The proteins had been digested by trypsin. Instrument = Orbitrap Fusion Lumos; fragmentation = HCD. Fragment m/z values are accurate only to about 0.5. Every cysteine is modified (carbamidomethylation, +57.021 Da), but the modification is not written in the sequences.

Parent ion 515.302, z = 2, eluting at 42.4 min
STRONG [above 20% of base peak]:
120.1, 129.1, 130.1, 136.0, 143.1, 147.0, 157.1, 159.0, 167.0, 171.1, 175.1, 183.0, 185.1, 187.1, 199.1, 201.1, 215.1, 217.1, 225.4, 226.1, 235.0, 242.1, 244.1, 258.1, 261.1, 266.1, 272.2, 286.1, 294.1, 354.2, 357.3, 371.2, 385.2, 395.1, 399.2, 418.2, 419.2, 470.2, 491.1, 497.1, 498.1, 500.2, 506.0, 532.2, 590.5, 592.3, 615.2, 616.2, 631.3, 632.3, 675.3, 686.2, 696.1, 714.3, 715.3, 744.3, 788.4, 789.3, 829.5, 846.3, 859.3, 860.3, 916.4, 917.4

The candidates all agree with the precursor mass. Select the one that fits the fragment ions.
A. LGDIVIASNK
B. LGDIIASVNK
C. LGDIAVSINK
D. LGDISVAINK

Answer: A, LGDIVIASNK.

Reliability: 0.99
Interpreted peaks: a2 (143.1), y1 (147.0), b2 (171.1), a3 (258.1), y2 (261.1), b3 (286.1), b4 (399.2), y4 (419.2), a5 (470.2), b5 (498.1), y5 (532.2), y6 (631.3), y6 13C (632.3), y7 (744.3), y8 (859.3), y8 13C (860.3), y9 (916.4), y9 13C (917.4)